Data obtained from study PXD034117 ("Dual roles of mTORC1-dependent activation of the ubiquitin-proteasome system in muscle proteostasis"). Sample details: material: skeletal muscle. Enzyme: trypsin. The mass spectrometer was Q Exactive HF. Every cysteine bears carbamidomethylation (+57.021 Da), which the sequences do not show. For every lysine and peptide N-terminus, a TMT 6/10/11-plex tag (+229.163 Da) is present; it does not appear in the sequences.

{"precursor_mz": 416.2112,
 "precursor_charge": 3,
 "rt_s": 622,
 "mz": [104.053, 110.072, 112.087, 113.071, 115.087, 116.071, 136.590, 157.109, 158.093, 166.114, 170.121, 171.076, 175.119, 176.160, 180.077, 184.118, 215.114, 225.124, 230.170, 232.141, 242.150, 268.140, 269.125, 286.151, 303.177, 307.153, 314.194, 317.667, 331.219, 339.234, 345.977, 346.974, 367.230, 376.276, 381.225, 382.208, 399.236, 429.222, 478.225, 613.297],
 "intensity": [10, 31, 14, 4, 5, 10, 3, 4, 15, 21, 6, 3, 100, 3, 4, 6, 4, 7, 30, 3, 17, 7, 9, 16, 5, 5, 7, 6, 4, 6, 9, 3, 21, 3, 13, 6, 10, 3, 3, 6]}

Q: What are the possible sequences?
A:
#1 HMDSTDRR - 90%

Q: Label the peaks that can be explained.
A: 175.12 y(1); 110.07 immonium H; 230.17 whole tag; 166.11 y(2)++; 367.23 b(1); 158.09 y(1)-NH3; 112.09 immonium R-NH3; 104.05 immonium M; 314.19 y(2)-NH3; 317.67 y(5)++; 339.23 a(1); 613.30 b(3); 184.12 b(1)++; 307.15 b(3)++; 157.11 y(1)-H2O; 215.11 y(3)-NH3++; 331.22 y(2); 429.22 y(3)-NH3